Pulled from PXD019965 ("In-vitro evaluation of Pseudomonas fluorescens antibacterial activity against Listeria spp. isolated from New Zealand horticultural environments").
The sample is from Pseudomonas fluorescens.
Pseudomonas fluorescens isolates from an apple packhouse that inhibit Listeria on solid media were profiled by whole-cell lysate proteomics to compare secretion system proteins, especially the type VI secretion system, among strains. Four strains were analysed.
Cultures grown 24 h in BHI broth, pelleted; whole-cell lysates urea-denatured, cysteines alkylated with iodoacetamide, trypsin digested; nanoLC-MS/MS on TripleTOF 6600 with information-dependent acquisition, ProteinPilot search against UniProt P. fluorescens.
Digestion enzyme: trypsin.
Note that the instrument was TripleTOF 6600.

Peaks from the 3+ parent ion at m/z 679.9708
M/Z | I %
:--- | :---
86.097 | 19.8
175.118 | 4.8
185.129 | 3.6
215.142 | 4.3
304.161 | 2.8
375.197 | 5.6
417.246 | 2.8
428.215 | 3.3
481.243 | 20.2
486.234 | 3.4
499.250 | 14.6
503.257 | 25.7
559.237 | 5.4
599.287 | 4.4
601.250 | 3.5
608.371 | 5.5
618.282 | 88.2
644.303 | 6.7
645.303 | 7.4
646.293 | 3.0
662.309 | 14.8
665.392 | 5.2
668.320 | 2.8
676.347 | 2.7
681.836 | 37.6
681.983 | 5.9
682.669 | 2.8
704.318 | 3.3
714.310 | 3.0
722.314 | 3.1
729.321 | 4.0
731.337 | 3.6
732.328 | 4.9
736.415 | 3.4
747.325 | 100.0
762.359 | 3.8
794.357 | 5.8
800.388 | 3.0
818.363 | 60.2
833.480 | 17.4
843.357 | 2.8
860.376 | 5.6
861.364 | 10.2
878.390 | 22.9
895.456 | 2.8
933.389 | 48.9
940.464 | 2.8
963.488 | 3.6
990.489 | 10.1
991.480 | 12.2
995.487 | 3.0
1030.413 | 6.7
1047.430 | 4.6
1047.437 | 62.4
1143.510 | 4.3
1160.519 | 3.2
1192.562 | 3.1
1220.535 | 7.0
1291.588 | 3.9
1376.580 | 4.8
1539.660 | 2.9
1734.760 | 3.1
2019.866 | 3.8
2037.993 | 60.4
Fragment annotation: y1 (175.12); y2 (304.16); y3 (375.20); y4 (503.26); y5 (618.28); y6 (747.33); y7 (818.36); y8 (933.39); y9 (1047.44); y10 (1160.52); y12 (1376.58); y13 (1539.66); b4 (428.22); b5 (499.25); b6 (662.31); b8 (878.39); b9 (991.48); b11 (1220.54); b12 (1291.59); b16 (1734.76); y4-17 (486.23); y5-17 (601.25); y6-18 (729.32); y9-17 (1030.41); b5-18 (481.24); b6-18 (644.30); b7-18 (731.34); b7-17 (732.33); b8-18 (860.38); b8-17 (861.36); a2 (215.14); int IA (185.13); imm L/I (86.10)
Rank 1: EIANAYSELNDAEDQAER (prob. 99%)
Modifications: none
Elemental formula: C83H128N24O36
Monoisotopic mass: 2036.8923 Da
Error: -0.9 ppm
Cleavages seen: 13 of 17
Source protein: Lysine--tRNA ligase (lysS, Q3KHF3)
Organism: Pseudomonas fluorescens
Neutral mass: 2036.891 Da